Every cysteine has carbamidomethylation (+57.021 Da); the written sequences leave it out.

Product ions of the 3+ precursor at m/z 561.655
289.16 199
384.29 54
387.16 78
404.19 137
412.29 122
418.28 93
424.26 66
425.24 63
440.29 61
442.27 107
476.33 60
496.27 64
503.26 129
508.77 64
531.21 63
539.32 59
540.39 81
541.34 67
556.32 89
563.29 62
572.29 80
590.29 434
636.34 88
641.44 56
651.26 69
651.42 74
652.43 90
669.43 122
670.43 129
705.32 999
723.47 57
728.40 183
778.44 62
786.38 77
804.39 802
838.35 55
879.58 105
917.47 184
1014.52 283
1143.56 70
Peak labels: y2 289.16, y3-NH3 387.16, y3 404.19, b4 412.29, int. PLVD 425.24, b8^2+ 440.29, int. AIKE 442.27, y4 503.26, b5 540.39, y10-H2O^2+ 563.29, y10^2+ 572.29, y5 590.29, y11^2+ 636.34, a6 641.44, b6-H2O 651.42, b6 669.43, y6 705.32, y13^2+ 728.40, y7-H2O 786.38, y7 804.39, b8 879.58, y8 917.47, y9 1014.52, y10 1143.56
Suggested sequence: KVAIKEPLVDSVDNR
Probability: 99%
Theoretical neutral mass: 1681.9363 Da
Bond coverage: 11 of 14
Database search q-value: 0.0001
Measured neutral mass: 1681.943 Da

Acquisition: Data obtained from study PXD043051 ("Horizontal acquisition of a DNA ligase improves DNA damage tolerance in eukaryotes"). Sample species: Adineta vaga. Sample conditions: material: whole animal soluble protein extract. Proteins were cut into peptides with trypsin. Spectra were acquired on timsTOF Pro.